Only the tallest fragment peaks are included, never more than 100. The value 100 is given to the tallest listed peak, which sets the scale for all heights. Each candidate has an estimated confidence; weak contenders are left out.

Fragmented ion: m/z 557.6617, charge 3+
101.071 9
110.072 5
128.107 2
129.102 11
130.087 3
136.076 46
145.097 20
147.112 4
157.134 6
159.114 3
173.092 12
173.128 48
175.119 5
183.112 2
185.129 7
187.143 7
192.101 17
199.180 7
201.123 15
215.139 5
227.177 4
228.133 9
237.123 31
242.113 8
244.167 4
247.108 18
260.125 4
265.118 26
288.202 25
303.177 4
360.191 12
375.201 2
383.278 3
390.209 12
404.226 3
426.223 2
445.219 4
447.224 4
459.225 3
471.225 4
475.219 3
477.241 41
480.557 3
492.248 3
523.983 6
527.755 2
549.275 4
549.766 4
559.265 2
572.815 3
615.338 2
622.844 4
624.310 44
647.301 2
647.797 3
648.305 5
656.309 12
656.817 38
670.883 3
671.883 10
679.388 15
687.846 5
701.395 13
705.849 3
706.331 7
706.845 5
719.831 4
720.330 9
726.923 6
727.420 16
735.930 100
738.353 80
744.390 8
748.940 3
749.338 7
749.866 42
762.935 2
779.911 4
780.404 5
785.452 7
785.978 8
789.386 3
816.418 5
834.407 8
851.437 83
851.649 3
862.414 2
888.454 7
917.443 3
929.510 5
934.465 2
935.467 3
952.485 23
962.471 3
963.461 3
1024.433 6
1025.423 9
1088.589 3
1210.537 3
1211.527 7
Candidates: {"TVLLRPELFNRGGAK": 0.99}
Modifications: none
Mass error: +0.3 ppm
Intensity explained: 22%
Cleavages seen: 8 of 14
Taxon: Akkermansia muciniphila
Assignments: {"y1": 147.112, "y7²⁺": 375.201, "y10": 1088.589, "y11²⁺": 622.844, "y12²⁺": 679.388, "y13²⁺": 735.930, "y14²⁺": 785.452, "b2": 201.123, "b13²⁺": 727.420, "b14²⁺": 762.935, "y1-H2O": 129.102, "y1-NH3": 130.087, "y12-NH3²⁺": 670.883, "y13-H2O²⁺": 726.923, "b2-H2O": 183.112, "a2": 173.128, "internal LLR": 383.278}
Further peaks fit a co-eluting peptide: YTLNFSSGAR [z=2] - y1 175.119, b2 265.118, y3 303.177, y4 390.209, y5 477.241, b4 492.248, y6 624.310, y7 738.353, y8 851.437, y9 952.485

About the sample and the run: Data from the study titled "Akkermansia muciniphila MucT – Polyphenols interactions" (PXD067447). This one is from Akkermansia muciniphila ATCC BAA-835. Recorded for this sample: strain: MucT (ATCC BAA-835); material: cells; medium: basal medium; treatment: vehicle control; time: 21 h. The enzyme used for digestion was trypsin. Peptides were fragmented with HCD and the spectra were recorded on Orbitrap Exploris 480.